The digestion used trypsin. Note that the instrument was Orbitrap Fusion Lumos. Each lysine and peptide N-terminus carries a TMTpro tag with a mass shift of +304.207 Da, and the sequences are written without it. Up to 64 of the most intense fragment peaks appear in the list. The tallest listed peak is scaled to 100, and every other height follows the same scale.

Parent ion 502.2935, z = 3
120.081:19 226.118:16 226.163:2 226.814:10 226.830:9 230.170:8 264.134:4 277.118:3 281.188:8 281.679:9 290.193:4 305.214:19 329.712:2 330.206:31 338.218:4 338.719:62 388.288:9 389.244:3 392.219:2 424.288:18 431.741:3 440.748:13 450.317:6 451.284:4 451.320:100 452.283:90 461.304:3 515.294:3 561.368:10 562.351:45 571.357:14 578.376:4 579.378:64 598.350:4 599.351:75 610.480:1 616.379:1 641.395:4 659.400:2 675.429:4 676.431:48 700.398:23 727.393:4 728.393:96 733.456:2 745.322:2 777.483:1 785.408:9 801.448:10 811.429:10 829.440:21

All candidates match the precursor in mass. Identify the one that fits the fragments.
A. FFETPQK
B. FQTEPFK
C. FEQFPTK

The answer is A, FFETPQK. Matched b and y ions by option: 12 for A, 3 for B and 3 for C.

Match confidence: confident
Annotation: 451.320 is y1; 226.163 is y1++; 579.378 is y2; 290.193 is y2++; 676.431 is y3; 338.719 is y3++; 777.483 is y4; 389.244 is y4++; 452.283 is b1; 599.351 is b2; 728.393 is b3; 829.440 is b4; 561.368 is y2-H2O; 562.351 is y2-NH3; 281.679 is y2-NH3++; 659.400 is y3-NH3; 330.206 is y3-NH3++; 811.429 is b4-H2O; 424.288 is a1; 571.357 is a2; 700.398 is a3; 801.448 is a4; 226.118 is int PQ; 277.118 is int FE; 120.081 is imm F; 305.214 is cleaved tag